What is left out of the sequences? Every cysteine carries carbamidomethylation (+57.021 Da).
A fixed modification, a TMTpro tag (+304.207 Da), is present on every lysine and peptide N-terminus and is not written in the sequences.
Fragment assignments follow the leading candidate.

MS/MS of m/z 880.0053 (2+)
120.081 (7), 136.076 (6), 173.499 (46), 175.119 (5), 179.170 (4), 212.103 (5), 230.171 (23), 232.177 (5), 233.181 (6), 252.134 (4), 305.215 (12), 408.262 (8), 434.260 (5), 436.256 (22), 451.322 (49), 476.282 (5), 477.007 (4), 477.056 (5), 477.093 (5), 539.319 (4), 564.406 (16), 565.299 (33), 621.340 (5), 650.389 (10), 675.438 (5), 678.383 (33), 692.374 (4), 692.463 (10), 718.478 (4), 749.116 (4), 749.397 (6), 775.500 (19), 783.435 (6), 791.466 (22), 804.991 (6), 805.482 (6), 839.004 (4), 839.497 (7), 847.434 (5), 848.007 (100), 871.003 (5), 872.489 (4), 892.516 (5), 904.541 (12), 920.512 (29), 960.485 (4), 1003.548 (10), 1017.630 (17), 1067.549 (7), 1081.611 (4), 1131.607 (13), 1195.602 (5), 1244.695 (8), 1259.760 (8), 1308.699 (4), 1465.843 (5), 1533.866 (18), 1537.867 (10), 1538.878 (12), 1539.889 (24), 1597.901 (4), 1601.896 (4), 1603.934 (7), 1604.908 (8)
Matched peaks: 451.32 [y(1)]; 564.41 [y(2)]; 692.46 [y(3)]; 839.50 [y(4)]; 436.26 [b(1)]; 565.30 [b(2)]; 678.38 [b(3)]; 791.47 [b(4)]; 920.51 [b(5)]; 1067.55 [b(6)]; 1195.60 [b(7)]; 1308.70 [b(8)]; 675.44 [y(3)-NH3]; 775.50 [y(4)-CH4SO]; 904.54 [y(5)-CH4SO]; 1017.63 [y(6)-CH4SO]; 1259.76 [y(8)-CH4SO]; 1003.55 [b(6)-CH4SO]; 1131.61 [b(7)-CH4SO]; 1244.70 [b(8)-CH4SO]; 408.26 [a(1)]; 650.39 [a(3)]; 892.52 [a(5)]; 848.01 [parent-CH4SO++]; 871.00 [parent-H2O++]; 305.22 [tag ion]
ID: MEILEM(+15.99)QLK [very high]
Modified residues: oxidation on M6
Chemical formula: C65[13C]14H137N13[15N]4O22S2
Monoisotopic mass: 1757.9917 Da
Bond coverage: 8 of 8
Organism: Mus musculus
Observed mass: 1757.996 Da

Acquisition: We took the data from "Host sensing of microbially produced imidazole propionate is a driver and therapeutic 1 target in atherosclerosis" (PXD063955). The specimen is from Mus musculus. Protein digestion was performed with trypsin. How were the spectra acquired? On Orbitrap Fusion, using HCD.